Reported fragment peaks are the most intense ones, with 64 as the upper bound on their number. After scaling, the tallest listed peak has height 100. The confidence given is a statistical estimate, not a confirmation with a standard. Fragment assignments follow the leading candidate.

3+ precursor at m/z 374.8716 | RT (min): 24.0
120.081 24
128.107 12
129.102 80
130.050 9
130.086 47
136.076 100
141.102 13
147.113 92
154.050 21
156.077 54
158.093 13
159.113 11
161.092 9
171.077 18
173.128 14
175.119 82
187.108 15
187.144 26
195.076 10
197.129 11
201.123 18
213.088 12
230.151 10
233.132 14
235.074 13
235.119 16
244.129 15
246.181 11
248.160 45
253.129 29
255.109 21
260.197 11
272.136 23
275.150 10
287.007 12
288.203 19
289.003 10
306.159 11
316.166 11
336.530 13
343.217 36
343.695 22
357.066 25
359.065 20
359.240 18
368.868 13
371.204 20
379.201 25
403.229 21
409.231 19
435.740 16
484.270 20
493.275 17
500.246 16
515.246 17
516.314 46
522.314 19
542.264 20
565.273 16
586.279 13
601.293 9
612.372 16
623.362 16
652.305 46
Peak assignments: 156.077 y1, 235.119 y2-H2O, 253.129 y2, 255.109 b2-NH3, 272.136 b2, 336.530 y8+++, 368.868 prec-H2O+++, 371.204 b3, 409.231 y3, 435.740 b7++, 484.270 b8++, 500.246 b4, 522.314 y4, 601.293 b5, 623.362 y5
ID: DRVETLRPH
Estimated probability: 0.99
Other possibilities: none
Elemental formula: C47H79N17O15 | Precursor error: -1.1 ppm | Bond coverage: 8 of 8 | Specificity: one end was not made by the enzyme

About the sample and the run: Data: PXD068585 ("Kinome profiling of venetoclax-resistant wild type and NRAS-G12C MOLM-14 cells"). The sample under study is from Homo sapiens. The study asks how acute myeloid leukemia cells become resistant to venetoclax and gilteritinib, with RAS pathway stimulation as the suspected cause. Kinome profiling by multiplexed kinase inhibitor bead enrichment compared MOLM-14 cells with wild type or G12C-mutant NRAS, either treatment-naive or venetoclax resistant. The protein sample was treated with trypsin for digestion. MS2 spectra: HCD, acquired on Q Exactive HF.